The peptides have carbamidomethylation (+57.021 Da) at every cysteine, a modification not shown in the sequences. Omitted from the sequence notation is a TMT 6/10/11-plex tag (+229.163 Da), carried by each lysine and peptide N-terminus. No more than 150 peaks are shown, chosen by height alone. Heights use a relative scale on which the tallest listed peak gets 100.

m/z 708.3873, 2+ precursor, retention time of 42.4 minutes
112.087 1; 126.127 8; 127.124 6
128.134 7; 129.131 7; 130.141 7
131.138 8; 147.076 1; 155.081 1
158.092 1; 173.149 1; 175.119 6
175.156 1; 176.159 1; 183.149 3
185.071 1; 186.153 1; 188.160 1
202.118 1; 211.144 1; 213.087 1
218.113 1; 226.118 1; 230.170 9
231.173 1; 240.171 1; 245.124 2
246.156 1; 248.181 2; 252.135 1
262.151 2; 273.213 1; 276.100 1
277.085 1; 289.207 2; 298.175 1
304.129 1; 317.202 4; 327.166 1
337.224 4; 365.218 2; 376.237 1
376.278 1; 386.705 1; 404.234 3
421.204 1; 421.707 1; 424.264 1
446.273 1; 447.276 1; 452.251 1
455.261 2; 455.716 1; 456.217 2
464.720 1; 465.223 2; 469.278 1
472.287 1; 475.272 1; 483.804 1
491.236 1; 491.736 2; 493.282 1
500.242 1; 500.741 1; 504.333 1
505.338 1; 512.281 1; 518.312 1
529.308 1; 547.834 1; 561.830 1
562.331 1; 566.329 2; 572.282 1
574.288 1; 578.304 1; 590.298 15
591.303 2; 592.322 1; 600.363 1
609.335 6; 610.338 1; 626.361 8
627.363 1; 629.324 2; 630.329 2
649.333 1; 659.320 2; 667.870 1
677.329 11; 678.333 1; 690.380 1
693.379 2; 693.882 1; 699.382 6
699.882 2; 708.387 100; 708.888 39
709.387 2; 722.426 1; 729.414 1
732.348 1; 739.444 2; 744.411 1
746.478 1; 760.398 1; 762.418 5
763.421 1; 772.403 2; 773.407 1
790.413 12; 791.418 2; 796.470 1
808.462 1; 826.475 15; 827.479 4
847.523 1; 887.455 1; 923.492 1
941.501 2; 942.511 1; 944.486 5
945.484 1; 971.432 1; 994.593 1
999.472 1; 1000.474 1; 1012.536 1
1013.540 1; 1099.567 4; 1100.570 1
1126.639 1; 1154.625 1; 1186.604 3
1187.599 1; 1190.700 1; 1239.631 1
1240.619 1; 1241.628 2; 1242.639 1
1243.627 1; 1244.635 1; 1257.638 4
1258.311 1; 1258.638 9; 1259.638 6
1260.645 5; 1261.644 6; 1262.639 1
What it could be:
#1 SSADSLPGPISR (prob. 99%)
Formula: C57[13C]4H103N16[15N]O21
Calculated monoisotopic mass: 1414.7619 Da
Precursor error: -1.3 ppm
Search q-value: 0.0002
Protein: Nuclear receptor coactivator 5 (Ncoa5, Q91W39)
Location: 377-388
Neutral mass: 1414.760 Da
Assignments: prec++ at 708.387; prec++ isotope at 708.888; y_8 at 826.475; b_4 at 590.298; b_6 at 790.413; b_5 at 677.329; cleaved tag at 230.170; tag reporter at 131.138; y_6 at 626.361; tag reporter at 126.127; tag reporter at 130.141; tag reporter at 129.131; tag reporter at 128.134; tag reporter at 127.124; prec-H2O++ at 699.382; y_6-NH3 at 609.335; y_1 at 175.119; a_6 at 762.418; b_8 at 944.486; b_1 at 317.202; y_8 isotope at 827.479; y_11 at 1099.567; internal-LP-CO at 183.149; b_2 at 404.234; b_6-H2O at 772.403; internal-LPGP at 365.218; prec-H2O++ isotope at 699.882; b_4 isotope at 591.303; a_1 at 289.207; prec++ 2nd isotope at 709.387; y_4-NH3 at 455.261; b_5-H2O at 659.320; y_7 at 739.444; b_6 isotope at 791.418; y_2-NH3 at 245.124; y_9 at 941.501; y_2 at 262.151; y_10 at 1012.536; y_6 isotope at 627.363; b_5 isotope at 678.333; internal-PG at 155.081; b_3 at 475.272; b_8 isotope at 945.484; internal-LP at 211.144; y_6-NH3 isotope at 610.338; y_1-NH3 at 158.092; y_11 isotope at 1100.570; a_5 at 649.333; internal-PGPIS at 452.251; internal-PGP at 252.135; y_5 at 529.308; y_8-H2O at 808.462; y_4 at 472.287; y_5-NH3 at 512.281; a_3 at 447.276; a_6 isotope at 763.421; b_4-H2O at 572.282; a_2 at 376.237; imm(R-NH3) at 112.087; y_10 isotope at 1013.540; b_6-H2O isotope at 773.407; b_10 at 1154.625; y_9-H2O at 923.492; internal-SLP at 298.175; y_9 isotope at 942.511; cleaved tag isotope at 231.173

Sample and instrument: The study covers Homo sapiens and Mus musculus. Sample conditions: method: TMT isobaric labelling, high pH reversed-phase fractionation, nanoLC-MS/MS DDA; fraction: fraction 7. The protease here was trypsin. Frag. method: HCD.